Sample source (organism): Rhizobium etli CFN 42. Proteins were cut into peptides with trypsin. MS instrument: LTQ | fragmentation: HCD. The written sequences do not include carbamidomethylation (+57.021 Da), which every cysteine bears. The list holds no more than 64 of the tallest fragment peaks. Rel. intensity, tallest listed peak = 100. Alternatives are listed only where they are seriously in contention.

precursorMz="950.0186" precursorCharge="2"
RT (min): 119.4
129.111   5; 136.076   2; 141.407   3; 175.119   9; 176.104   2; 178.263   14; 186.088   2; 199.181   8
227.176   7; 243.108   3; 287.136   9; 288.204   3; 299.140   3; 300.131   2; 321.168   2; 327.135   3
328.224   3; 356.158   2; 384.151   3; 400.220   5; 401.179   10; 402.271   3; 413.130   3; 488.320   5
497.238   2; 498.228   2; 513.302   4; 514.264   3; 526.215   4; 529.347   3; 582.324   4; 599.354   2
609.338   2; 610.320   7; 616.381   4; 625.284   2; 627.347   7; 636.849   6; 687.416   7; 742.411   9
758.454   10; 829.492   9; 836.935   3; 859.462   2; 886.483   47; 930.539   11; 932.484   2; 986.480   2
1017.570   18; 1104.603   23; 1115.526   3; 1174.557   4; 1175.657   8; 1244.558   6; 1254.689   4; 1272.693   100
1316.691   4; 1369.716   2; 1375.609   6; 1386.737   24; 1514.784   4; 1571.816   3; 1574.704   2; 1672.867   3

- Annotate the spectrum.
  175.119,y1
186.088,int GQ
199.181,a2
227.176,b2
243.108,int QN
287.136,int TGQ
288.204,y2
300.131,int GQN
328.224,b3
400.220,int ITGQ
401.179,int TGQN
488.320,y4
513.302,b5
599.354,y5-NH3
609.338,b6-H2O
610.320,b6-NH3
616.381,y5
627.347,b6
636.849,y13(2+)
687.416,y6
758.454,y7
829.492,y8
836.935,y17(2+)
930.539,y9
1017.570,y10
1104.603,y11
1254.689,y13-H2O
1272.693,y13
1369.716,y14-NH3
1386.737,y14
1514.784,y15
1571.816,y16
1672.867,y17

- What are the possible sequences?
  * LITGQNPASSTAAAQSLLR [99%]

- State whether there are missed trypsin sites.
  Zero missed sites.

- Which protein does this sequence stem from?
  Hypothetical conserved protein (RHE_PF00538, Q2JYA9), residues 204 to 222.